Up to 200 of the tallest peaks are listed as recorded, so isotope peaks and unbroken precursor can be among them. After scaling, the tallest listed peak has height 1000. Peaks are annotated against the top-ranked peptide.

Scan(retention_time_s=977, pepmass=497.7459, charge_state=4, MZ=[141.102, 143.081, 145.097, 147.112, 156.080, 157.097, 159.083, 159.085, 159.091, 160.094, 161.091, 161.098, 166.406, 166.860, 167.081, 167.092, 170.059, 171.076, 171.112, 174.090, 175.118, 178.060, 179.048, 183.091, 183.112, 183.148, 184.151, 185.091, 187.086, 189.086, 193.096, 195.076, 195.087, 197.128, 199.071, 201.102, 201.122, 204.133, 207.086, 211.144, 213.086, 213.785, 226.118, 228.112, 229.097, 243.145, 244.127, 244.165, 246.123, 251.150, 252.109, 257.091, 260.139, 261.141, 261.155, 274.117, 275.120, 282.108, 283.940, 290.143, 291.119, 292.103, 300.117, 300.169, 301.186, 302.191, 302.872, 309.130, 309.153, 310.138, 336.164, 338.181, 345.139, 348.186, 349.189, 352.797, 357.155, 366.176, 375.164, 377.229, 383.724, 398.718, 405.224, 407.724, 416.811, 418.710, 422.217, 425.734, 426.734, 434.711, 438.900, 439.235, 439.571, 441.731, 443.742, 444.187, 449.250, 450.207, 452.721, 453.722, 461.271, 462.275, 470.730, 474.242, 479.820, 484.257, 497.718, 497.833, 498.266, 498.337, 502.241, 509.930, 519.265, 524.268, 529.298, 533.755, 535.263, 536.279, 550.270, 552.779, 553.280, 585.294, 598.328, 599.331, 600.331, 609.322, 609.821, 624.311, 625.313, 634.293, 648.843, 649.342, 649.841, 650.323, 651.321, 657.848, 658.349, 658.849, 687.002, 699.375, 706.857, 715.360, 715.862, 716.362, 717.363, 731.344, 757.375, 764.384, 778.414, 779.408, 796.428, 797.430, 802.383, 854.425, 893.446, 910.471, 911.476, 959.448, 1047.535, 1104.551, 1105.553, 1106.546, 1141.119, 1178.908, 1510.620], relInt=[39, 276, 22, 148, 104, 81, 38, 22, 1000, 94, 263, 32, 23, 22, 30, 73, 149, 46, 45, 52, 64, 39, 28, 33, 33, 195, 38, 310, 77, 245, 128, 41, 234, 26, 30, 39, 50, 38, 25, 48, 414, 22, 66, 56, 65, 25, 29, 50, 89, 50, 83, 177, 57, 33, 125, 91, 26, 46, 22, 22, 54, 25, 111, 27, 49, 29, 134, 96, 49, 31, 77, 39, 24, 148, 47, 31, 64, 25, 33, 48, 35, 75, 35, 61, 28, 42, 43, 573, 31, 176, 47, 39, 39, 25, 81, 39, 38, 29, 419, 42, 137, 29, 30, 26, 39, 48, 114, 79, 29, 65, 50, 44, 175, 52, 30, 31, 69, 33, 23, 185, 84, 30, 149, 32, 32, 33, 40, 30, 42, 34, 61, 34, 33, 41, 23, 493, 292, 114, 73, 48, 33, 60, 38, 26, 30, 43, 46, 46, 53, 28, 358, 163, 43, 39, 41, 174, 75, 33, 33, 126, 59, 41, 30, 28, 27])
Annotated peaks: 159.09 -> Imm-W, 657.85 -> y12 2+, 796.43 -> y7, 658.35 -> y12 2+ iso1, 161.09 -> a2, 189.09 -> b2, 552.78 -> y10 2+, 519.27 -> internal PIGHN, 910.47 -> y8, 797.43 -> y7 iso1, 598.33 -> y5, 147.11 -> y1, 348.19 -> y3, 461.27 -> y4, 1104.55 -> y10, 261.16 -> y2, 658.85 -> y12 2+ iso2, 300.12 -> internal SPD, 309.13 -> internal GHN, 160.09 -> Imm-W iso1, 553.28 -> y10 2+ iso1, 336.16 -> internal PTH, 398.72 -> y7 2+, 911.48 -> y8 iso1, 357.16 -> b3-H2O, 648.84 -> y12-H2O 2+, 715.36 -> y13 2+, 1105.55 -> y10 iso1, 778.41 -> y7-H2O, 524.27 -> y9 2+, 699.38 -> y6, 438.90 -> y12 3+, 349.19 -> y3 iso1, 282.11 -> internal SPD-H2O, 171.08 -> b2-H2O, 893.45 -> y8-NH3, 650.32 -> internal PTHLSN, 609.82 -> y11 2+ iso1, 338.18 -> internal HLS, 444.19 -> b4-H2O, 439.57 -> y12 3+ iso2, 439.24 -> y12 3+ iso1, 715.86 -> y13 2+ iso1, 449.25 -> internal PTHL, 405.22 -> internal PIGH, 649.34 -> y12-H2O 2+ iso1, 375.16 -> b3, 649.84 -> y12-H2O 2+ iso2, 1047.54 -> y9, 609.32 -> y11 2+, 536.28 -> internal PTHLS, 599.33 -> y5 iso1, 310.14 -> internal PDP, 462.28 -> y4 iso1, 450.21 -> internal HNPT, 244.13 -> y2-NH3, 716.36 -> y13 2+ iso2, 243.15 -> y2-H2O, 651.32 -> internal PTHLSN iso1
Peptide: STWSPDPIGHNPTHLSNK
Estimated confidence: 0.99
Modifications: none; Chemical formula: C87H130N26O28; Theoretical neutral mass: 1986.9548 Da; Intensity explained: 47%; Cleavages seen: 15 of 17; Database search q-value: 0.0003; Precursor neutral mass: 1986.954 Da

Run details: Biological source: Mus musculus. Sample conditions: treatment: anti-DBT antibody pull-down. Proteins were subjected to digestion with trypsin. Instrument: Q Exactive (fragmentation by HCD).